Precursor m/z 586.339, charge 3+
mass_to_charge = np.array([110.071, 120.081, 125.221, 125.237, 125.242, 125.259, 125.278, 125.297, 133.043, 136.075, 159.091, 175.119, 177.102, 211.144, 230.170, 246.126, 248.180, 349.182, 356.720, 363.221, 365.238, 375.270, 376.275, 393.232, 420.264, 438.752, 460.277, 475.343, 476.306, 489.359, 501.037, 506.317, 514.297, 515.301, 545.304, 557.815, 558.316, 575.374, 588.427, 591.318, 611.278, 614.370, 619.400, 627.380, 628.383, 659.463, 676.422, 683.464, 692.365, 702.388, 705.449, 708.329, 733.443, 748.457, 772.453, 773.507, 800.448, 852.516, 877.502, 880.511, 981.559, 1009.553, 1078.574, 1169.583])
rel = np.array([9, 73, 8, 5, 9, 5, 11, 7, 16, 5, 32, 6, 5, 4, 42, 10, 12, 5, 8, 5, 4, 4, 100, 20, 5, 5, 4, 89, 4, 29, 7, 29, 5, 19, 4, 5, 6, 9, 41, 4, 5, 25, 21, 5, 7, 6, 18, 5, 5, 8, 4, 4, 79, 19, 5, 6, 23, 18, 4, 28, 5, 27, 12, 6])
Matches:
* (tmt)-YLLGGFEC(cam)LVK(tmt) [0.99]
Matched intensity: 64% | Bond coverage: 10 of 10 | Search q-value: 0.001 | Species: Gadus morhua
Labelled peaks:
ion	m/z
imm(F)	120.081
imm(C(cam))	133.043
imm(Y)	136.075
tag ion	230.170
a1	365.238
y1	376.275
b1	393.232
y2	475.343
b2	506.317
y3	588.427
b3	619.400
b4	676.422
a5	705.449
b5	733.443
y4	748.457
a6	852.516
y5	877.502
b6	880.511
a7	981.559
b7	1009.553
b8	1169.583

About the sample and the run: Taxon: Gadus morhua. Experimental condition: material: liver. For digestion, trypsin was used. Acquired on Q Exactive with HCD.